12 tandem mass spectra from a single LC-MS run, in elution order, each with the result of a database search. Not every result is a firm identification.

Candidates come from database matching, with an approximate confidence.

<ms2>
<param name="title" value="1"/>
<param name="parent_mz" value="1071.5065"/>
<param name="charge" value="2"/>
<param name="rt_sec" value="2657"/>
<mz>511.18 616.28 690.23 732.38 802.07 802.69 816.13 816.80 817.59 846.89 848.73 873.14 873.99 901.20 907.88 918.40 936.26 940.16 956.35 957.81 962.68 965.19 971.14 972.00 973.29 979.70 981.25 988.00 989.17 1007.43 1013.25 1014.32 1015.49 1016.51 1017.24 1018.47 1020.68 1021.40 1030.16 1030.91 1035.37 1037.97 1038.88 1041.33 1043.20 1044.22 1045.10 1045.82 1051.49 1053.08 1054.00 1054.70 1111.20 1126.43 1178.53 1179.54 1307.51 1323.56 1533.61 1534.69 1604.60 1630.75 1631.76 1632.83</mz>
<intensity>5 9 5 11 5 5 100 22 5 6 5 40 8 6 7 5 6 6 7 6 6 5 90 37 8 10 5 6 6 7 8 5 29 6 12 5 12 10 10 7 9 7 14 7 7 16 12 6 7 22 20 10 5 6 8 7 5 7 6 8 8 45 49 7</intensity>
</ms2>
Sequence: EAPVNPPEEYPSVQAEQEK as its M+1 isotope - very high
Residues whose order the peaks leave open: E1-A2, P3-V4, P7-E8, S12-V13, Q14-K19
Explained peaks: b5 = 511.18 | y6 = 732.38 | y14²⁺ = 816.13 | y15²⁺ = 873.14 | y8 = 918.40 | y17²⁺ = 971.14 | y9 = 1015.49 | y9 M+1 = 1016.51 | b10 = 1126.43 | y10 = 1178.53 | y10 M+1 = 1179.54 | y11 = 1307.51 | y13 = 1533.61 | y14 = 1630.75 | y14 M+1 = 1631.76

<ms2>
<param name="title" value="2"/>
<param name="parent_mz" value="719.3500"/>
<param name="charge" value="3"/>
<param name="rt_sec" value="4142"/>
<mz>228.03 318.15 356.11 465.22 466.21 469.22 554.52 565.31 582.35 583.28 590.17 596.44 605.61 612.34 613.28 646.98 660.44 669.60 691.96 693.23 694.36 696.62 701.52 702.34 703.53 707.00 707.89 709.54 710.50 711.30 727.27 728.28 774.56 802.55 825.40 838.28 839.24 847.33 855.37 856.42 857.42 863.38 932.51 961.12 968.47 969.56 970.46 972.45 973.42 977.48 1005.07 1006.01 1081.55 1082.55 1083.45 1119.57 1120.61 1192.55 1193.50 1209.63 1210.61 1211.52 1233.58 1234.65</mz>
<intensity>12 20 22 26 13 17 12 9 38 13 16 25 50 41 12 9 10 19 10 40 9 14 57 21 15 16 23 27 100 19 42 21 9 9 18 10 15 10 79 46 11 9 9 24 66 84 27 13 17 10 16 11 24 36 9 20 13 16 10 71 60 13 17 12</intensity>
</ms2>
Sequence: IHDWPTLNMDDNLQMIAK as its M+1 isotope - very high
Residues whose order the peaks leave open: I1-W4, P5-L7, M9-D10, D11-N12, L13-Q14, M15-I16
Explained peaks: y5 or y10²⁺ = 590.17 | b10²⁺ = 612.34 | y11²⁺ = 646.98 | b12²⁺ = 727.27 | b13-H2O²⁺ = 774.56 | y14²⁺ = 802.55 | b14²⁺ = 847.33 | b7 = 863.38 | y8 = 932.51 | b16²⁺ = 969.56 | b8 = 977.48 | b17²⁺ = 1005.07

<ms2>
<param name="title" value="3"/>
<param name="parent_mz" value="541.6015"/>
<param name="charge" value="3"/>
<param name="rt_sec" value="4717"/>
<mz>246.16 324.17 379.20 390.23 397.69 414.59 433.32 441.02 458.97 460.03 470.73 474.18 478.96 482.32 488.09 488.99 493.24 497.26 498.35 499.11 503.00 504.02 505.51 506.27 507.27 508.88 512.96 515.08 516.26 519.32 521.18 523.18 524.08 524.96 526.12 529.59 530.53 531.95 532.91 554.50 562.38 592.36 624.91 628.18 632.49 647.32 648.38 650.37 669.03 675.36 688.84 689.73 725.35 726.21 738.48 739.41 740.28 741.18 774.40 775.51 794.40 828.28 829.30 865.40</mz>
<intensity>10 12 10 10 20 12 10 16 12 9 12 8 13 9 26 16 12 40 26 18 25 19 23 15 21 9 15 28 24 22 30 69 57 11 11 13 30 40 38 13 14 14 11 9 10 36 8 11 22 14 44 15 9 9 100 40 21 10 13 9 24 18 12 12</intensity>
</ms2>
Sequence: DGINVEEAFQC[Carbamidomethyl]IVK as its M+1 isotope - very high
Residues whose order the peaks leave open: D1-G2, N4-V5
Explained peaks: y2 = 246.16 | b7²⁺ = 379.20 | y7²⁺ = 433.32 | y4 = 519.32 | y9²⁺ = 562.38 | b6 = 628.18 | b11²⁺ = 632.49 | y5 = 647.32 | y5 M+1 = 648.38 | y11²⁺ = 669.03 | b12²⁺ = 688.84 | y12²⁺ = 725.35 | b13²⁺ = 738.48 | y6 = 794.40 | b8 = 828.28 | b8 M+1 = 829.30 | y7 = 865.40

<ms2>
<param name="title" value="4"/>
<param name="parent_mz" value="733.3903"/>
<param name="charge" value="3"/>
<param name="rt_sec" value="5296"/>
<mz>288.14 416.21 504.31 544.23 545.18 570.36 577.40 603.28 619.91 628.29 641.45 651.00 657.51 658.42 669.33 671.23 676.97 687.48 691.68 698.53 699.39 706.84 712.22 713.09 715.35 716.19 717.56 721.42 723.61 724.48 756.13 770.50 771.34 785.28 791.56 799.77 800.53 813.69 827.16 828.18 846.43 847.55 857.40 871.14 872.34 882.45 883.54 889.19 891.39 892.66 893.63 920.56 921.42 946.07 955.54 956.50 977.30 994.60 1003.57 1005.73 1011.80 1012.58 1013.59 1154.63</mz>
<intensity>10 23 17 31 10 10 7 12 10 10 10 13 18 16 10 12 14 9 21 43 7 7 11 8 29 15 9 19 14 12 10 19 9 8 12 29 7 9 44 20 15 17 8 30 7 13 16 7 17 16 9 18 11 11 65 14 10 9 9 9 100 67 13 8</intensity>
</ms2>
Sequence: DEIVTEEPILVLNEVTIDR as its M+1 isotope - high
Residues whose order the peaks leave open: D1-E2, T5-E6, P8-L10, N13-E14, T16-D18
Explained peaks: y4 = 504.31 | b10²⁺ = 570.36 | y10-H2O²⁺ = 577.40 | y5 = 603.28 | b11²⁺ = 619.91 | b6-H2O = 669.33 | b6 = 687.48 | y12²⁺ = 691.68 | y6-NH3 = 715.35 | y6-NH3 M+1 = 716.19 | y13²⁺ = 756.13 | y7 = 846.43 | b15²⁺ = 847.55 | y15²⁺ = 871.14 | b16-H2O²⁺ = 889.19 | y16²⁺ = 920.56 | y17²⁺ = 977.30 | b18²⁺ = 1011.80

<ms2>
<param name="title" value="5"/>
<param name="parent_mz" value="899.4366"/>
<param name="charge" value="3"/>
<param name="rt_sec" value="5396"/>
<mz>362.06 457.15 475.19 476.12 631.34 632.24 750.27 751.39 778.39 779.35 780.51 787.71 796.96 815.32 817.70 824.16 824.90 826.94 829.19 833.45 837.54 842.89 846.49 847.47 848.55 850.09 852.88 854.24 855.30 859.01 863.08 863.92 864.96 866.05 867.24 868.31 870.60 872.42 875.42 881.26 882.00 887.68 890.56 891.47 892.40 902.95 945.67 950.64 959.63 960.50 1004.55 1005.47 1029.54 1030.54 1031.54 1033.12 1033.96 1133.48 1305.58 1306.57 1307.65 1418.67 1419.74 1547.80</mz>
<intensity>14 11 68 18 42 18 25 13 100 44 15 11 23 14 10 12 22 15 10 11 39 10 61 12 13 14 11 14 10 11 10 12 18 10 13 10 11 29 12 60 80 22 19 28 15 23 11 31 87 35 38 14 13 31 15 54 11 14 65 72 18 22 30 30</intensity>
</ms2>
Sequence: LTIC[Carbamidomethyl]EGGDGTESSLGDVLIFPDMIR as its M+1 isotope - high
Residues whose order the peaks leave open: L1-E11, S12-D16, P21-R25
Explained peaks: y5 = 631.34 | y5 M+1 = 632.24 | y6 = 778.39 | y6 M+1 = 779.35 | b16²⁺ = 796.96 | b17-H2O²⁺ or y15-H2O²⁺ = 837.54 | b17²⁺ or y15²⁺ = 846.49 | a9 = 875.42 | y7 = 891.47 | y7 M+1 = 892.40 | b18²⁺ = 902.95 | b19-H2O²⁺ = 950.64 | b19²⁺ = 959.63 | y8 = 1004.55 | y8 M+1 = 1005.47 | b20²⁺ = 1033.12 | b11 = 1133.48

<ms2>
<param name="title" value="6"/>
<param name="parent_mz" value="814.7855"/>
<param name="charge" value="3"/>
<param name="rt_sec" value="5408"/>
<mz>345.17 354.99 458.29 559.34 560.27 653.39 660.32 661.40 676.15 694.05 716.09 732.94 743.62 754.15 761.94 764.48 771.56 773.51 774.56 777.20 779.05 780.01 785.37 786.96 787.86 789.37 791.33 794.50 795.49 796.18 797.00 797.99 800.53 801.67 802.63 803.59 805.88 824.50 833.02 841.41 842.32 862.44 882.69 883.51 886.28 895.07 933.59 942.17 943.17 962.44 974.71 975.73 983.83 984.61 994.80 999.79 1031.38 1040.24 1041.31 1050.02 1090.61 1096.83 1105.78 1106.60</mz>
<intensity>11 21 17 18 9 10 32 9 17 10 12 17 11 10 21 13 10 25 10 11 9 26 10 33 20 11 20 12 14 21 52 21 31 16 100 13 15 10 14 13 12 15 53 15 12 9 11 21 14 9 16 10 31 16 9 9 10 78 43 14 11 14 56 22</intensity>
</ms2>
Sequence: ILAQQVTSPVQWETTVTTLLGR as its M+1 isotope - high
Residues whose order the peaks leave open: I1-V6, T7-S8, P9-W12, E13-T14, T15-V16, G21-R22
Explained peaks: y3 = 345.17 | y4 = 458.29 | y5 = 559.34 | b6 = 653.39 | y6 = 660.32 | y6 M+1 = 661.40 | b14²⁺ = 791.33 | b8 = 841.41 | b16-H2O²⁺ = 882.69 | y16²⁺ = 895.07 | b17²⁺ = 942.17 | b18-H2O²⁺ = 983.83 | b19-H2O²⁺ = 1040.24 | y10 = 1090.61 | b20²⁺ = 1105.78

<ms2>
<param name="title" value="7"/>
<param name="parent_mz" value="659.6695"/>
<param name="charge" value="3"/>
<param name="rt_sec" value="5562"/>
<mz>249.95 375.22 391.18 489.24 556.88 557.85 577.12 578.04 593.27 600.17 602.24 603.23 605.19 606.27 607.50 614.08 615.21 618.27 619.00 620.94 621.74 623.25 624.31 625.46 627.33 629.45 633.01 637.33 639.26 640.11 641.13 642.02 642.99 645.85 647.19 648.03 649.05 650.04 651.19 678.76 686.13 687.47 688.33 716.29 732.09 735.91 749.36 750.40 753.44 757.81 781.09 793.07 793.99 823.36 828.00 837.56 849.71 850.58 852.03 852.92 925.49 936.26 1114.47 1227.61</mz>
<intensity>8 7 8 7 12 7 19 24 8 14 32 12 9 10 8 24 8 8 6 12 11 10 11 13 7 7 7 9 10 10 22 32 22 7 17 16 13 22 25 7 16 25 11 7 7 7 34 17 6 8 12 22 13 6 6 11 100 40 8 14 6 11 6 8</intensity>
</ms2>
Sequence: NYLDVIEHELFGEIQR as its M+2 isotope - high; or N[Deamidated]YLDVIEHELFGEIQR as its M+1 isotope - very low
A deamidated peptide is hard to tell from a heavier isotope of the unmodified one.
Residues whose order the peaks leave open: N1-Y2, D4-V5, E7-L10, G12-R16
Explained peaks under the best match: y6²⁺ = 375.22 | b3 = 391.18 | b4-NH3 = 489.24 | y5 = 602.24 | y5 M+1 = 603.23 | b10²⁺ = 614.08 | y10²⁺ = 629.45 | y11²⁺ = 686.13 | b11²⁺ = 687.47 | y6 = 749.36 | y6 M+1 = 750.40 | y13²⁺ = 793.07 | b14-H2O²⁺ = 828.00 | y14²⁺ = 849.71

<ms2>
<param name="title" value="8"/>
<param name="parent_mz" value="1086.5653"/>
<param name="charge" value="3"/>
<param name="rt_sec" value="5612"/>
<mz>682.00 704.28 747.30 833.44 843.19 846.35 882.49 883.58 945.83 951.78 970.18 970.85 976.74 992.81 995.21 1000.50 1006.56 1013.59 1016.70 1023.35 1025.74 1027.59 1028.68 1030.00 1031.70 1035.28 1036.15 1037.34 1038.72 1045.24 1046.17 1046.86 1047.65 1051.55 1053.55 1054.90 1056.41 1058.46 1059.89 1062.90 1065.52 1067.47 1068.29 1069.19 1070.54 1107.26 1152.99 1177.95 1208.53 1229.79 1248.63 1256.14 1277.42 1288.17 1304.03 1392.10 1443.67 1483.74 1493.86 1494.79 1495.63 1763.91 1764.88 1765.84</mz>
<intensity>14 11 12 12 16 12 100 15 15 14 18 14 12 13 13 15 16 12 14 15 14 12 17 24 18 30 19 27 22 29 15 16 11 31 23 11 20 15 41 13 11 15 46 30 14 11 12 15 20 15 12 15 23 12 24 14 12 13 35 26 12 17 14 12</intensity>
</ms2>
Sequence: LGHGVYTPLDVDLLPPLYLIYAENPSDSGK as its M+1 isotope - high
Residues whose order the peaks leave open: L1-D10, V11-L14, P15-I20, Y21-A22, N24-D27, S28-K30
Explained peaks: y7 = 704.28 | y8 = 833.44 | y16²⁺ = 882.49 | b10 = 1053.55 | y10 = 1067.47 | b23²⁺ = 1277.42 | b27²⁺ = 1483.74 | b14 = 1493.86 | b14 M+1 = 1494.79 | y16 = 1763.91 | y16 M+1 = 1764.88

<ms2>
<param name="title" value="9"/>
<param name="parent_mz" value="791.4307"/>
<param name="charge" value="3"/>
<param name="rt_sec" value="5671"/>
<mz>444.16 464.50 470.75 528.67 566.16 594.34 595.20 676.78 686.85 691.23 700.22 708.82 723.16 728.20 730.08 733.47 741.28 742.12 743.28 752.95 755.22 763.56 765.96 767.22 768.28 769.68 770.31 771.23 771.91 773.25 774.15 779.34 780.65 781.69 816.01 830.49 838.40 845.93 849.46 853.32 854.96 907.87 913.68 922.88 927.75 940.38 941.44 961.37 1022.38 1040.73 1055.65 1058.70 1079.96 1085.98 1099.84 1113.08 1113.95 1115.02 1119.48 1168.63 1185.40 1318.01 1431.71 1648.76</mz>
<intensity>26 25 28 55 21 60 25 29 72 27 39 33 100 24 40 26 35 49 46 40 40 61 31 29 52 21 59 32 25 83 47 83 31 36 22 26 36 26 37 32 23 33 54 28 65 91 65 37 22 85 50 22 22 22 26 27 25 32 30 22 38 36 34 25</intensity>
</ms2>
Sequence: EAVLQTVSVIFEDPGVQDLLAK as its M+1 isotope - high
Residues whose order the peaks leave open: E1-A2, V3-V7, S8-V9, P14-D18, L19-K22
Explained peaks: y4 = 444.16 | b9²⁺ = 464.50 | y9²⁺ = 470.75 | b11²⁺ = 594.34 | y13²⁺ = 723.16 | y15²⁺ = 816.01 | b9 = 927.75 | y9 = 940.38 | y9 M+1 = 941.44 | b10 = 1040.73 | y10 = 1055.65 | y20²⁺ = 1085.98 | b21²⁺ or y21-H2O²⁺ = 1113.08 | b13 = 1431.71

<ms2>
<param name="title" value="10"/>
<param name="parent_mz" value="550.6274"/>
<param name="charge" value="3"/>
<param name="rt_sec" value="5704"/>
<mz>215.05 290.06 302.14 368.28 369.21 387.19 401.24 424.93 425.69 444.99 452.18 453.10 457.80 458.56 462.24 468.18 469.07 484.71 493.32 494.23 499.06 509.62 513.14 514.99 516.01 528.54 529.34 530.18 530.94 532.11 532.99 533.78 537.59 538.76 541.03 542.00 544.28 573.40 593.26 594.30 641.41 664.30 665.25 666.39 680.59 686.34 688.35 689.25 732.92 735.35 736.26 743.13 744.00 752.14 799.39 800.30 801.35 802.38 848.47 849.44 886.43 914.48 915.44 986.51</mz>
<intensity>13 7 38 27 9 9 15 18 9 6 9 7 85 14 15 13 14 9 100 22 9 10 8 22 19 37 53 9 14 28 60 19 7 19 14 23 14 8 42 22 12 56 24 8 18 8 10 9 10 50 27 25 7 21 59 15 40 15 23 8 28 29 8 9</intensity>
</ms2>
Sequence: ISLMNEILAAMDTVK as its M+1 isotope - very high
Residues whose order the peaks leave open: I1-E6, D12-V14
Explained peaks: y7²⁺ = 368.28 | b7²⁺ = 401.24 | y8²⁺ = 424.93 | b8²⁺ = 457.80 | y4 = 462.24 | b9²⁺ = 493.32 | b10²⁺ = 528.54 | parent-H2O³⁺ = 544.28 | y5 = 593.26 | y6 = 664.30 | y6 M+1 = 665.25 | b6 = 688.35 | y7 = 735.35 | y7 M+1 = 736.26 | b14²⁺ = 752.14 | b7 = 801.35 | b7 M+1 = 802.38 | y8 = 848.47 | y8 M+1 = 849.44 | b8 = 914.48 | b8 M+1 = 915.44

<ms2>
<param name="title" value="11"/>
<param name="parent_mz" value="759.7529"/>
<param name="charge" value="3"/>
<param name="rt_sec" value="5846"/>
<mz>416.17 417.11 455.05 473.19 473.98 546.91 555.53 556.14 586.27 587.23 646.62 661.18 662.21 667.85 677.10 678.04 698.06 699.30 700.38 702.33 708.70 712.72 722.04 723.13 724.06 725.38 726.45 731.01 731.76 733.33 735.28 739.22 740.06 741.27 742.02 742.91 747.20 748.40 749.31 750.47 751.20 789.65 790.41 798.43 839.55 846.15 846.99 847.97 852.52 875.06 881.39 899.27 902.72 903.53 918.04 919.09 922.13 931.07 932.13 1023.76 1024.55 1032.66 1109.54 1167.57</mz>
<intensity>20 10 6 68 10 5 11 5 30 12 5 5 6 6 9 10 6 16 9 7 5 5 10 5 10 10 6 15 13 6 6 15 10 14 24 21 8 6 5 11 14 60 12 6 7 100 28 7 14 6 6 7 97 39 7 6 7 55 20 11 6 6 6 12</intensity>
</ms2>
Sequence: LVSYFELSDLPTLVLIGPDGK as its M+1 isotope - high
Residues whose order the peaks leave open: L1-V2, S3-L7, S8-L10, P11-L13, P18-K21
Explained peaks: y4 = 416.17 | y5 = 473.19 | y11²⁺ = 555.53 | y6 = 586.27 | y6 M+1 = 587.23 | y7 = 699.30 | y7 M+1 = 700.38 | b13-H2O²⁺ = 731.01 | b14²⁺ = 789.65 | y8 = 798.43 | b15²⁺ = 846.15 | b7 = 852.52 | b16²⁺ = 902.72 | b17²⁺ = 931.07 | y19²⁺ = 1032.66 | y11 = 1109.54 | b10 = 1167.57

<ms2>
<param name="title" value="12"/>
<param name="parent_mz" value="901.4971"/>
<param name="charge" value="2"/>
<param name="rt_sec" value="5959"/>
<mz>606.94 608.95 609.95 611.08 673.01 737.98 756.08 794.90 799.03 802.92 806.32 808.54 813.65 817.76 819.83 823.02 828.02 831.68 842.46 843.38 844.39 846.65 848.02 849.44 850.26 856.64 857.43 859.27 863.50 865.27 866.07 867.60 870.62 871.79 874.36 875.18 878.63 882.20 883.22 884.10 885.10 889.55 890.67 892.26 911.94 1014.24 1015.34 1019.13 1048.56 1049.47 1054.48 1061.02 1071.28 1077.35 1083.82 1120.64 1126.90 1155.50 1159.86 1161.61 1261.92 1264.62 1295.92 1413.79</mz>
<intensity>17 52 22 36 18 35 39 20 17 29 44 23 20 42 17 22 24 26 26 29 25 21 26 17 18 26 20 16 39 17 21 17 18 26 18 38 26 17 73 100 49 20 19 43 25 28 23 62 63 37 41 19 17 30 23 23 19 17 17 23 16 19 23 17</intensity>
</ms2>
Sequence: AGVLDAILELC[Carbamidomethyl]SLGELK as its M+1 isotope - very low; or LNIFRGSTNRHALFR - very low
More than one peptide fits the precursor and some of the fragments.
Explained peaks under the best match: y7 = 806.32 | parent-H2O²⁺ = 892.26 | y9 = 1048.56 | y9 M+1 = 1049.47 | b11 = 1155.50 | y10 = 1161.61

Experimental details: Peptides were generated by digestion with trypsin. Frag. method: CID. The fragment scans are low resolution (about ±0.5 m/z).